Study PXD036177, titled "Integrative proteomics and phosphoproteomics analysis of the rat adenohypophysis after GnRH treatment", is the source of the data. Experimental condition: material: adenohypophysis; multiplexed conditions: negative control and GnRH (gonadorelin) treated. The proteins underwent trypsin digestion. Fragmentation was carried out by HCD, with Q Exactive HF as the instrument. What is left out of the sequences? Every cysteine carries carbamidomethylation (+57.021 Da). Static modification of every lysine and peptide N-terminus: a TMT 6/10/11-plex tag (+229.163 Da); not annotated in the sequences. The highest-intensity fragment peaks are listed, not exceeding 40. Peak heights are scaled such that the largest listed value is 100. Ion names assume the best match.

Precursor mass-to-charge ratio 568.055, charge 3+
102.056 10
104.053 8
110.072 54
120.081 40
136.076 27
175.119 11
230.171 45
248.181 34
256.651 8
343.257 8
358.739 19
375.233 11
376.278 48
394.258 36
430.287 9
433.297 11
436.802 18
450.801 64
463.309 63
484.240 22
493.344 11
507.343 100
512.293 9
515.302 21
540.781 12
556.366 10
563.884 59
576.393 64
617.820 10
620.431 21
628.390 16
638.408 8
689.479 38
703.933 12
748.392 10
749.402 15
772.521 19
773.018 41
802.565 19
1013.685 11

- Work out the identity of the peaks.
  y1+ = 376.278; y2+ = 463.309; y3+ = 576.393; y4+ = 689.479; y5+ = 802.565; b2++ = 358.739; b3++ = 394.258; b4++ = 450.801; b5+ = 1013.685; b5++ = 507.343; b6++ = 563.884; b7++ = 620.431; imm. E = 102.056; whole tag = 230.171

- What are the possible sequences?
  KEALLILSK
Estimated probability: 99%

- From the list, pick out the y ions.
  y1, y2, y3, y4 and y5.

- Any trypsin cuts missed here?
  Number missed: 1, directly after K1.

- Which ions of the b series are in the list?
  b2, b3, b4, b5, b6 and b7.